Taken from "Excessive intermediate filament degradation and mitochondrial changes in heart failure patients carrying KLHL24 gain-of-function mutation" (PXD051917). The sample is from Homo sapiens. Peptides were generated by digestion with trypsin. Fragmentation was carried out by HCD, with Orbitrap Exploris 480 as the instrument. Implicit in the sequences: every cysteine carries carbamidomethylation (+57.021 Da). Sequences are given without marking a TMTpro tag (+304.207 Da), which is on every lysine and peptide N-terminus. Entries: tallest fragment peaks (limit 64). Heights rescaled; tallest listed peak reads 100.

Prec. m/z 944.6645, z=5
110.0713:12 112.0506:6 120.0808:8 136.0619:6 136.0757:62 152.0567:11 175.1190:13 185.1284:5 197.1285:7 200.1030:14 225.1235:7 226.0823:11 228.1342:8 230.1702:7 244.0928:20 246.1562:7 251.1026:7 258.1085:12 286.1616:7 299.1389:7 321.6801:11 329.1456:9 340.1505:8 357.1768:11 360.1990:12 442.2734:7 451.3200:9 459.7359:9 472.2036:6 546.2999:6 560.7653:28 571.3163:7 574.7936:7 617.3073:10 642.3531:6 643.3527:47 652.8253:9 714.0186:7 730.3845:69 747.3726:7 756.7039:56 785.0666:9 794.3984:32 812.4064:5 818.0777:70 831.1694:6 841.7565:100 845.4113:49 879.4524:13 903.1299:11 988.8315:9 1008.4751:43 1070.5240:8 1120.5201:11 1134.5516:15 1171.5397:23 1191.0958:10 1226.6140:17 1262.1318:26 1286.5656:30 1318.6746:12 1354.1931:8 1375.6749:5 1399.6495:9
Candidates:
1) HEAFESDLAAHQDRVEQIAAIAQELNELDYYDSPSVNAR (prob. 99%)
PTMs: only the fixed ones
Monoisotopic mass: 4718.2809 Da
Protein match: Alpha-actinin-1 (ACTN1, P12814)
Position in protein: 437-475
Protein's organism: Homo sapiens
Observed mass: 4718.286 Da
Annotation: 110.07 is immonium H, 120.08 is immonium F, 136.08 is immonium Y, 175.12 is y1+, 185.13 is LA internal, 200.10 is AQ internal, 228.13 is LN internal, 244.09 is QD internal, 246.16 is y2+, 258.11 is EQ internal, 286.16 is b2++, 321.68 is b3++, 329.15 is AQE internal, 357.18 is VEQ internal, 360.20 is y3+, 442.27 is b1+, 459.74 is b5++, 472.20 is NELD internal, 546.30 is y5+, 560.77 is b7++, 571.32 is b2+, 617.31 is b8++, 642.35 is b3+, 643.35 is y6+, 652.83 is b9++, 714.02 is b16+++, 730.38 is y7+, 756.70 is b17+++, 794.40 is b18+++, 818.08 is b19+++, 841.76 is b20+++, 845.41 is y8+, 879.45 is b21+++, 903.13 is b22+++, 988.83 is b24+++, 1008.48 is y9+, 1070.52 is b16++, 1120.52 is b7+, 1134.55 is b17++, 1171.54 is y10+, 1191.10 is b18++, 1226.61 is b19++, 1262.13 is b20++, 1286.57 is y11+, 1318.67 is b21++, 1354.19 is b22++, 1375.67 is b10+, 1399.65 is y12+